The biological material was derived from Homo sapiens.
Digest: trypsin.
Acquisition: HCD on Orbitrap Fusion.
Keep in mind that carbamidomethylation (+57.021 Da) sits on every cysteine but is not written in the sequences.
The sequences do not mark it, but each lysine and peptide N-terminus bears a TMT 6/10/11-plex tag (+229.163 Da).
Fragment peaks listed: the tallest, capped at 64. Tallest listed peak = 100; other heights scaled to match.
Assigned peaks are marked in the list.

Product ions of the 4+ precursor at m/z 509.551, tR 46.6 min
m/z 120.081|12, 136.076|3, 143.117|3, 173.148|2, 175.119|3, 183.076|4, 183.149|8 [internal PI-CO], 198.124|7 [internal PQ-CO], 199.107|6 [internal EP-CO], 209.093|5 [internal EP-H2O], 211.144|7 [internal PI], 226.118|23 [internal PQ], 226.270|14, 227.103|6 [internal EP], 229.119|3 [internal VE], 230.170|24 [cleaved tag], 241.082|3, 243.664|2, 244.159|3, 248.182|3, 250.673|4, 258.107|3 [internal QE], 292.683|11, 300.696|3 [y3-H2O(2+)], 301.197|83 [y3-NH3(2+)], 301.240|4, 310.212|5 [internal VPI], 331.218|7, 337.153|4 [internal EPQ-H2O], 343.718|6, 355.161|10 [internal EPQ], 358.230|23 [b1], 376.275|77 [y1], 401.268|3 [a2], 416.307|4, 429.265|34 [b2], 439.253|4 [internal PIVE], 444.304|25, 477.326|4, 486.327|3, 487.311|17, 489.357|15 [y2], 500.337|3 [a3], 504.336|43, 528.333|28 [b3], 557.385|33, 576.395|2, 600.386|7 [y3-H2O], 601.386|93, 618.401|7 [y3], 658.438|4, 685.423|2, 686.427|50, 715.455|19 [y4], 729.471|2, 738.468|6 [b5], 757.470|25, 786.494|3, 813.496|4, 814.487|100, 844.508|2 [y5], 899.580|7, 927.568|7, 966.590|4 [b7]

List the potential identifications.
* QAVPIVEPQEPEIK - near certain, 99%

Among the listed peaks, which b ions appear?
b1, b2, b3, b5 and b7.

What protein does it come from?
Transcription factor 20 (TCF20, Q9UGU0), residues 1600 to 1613.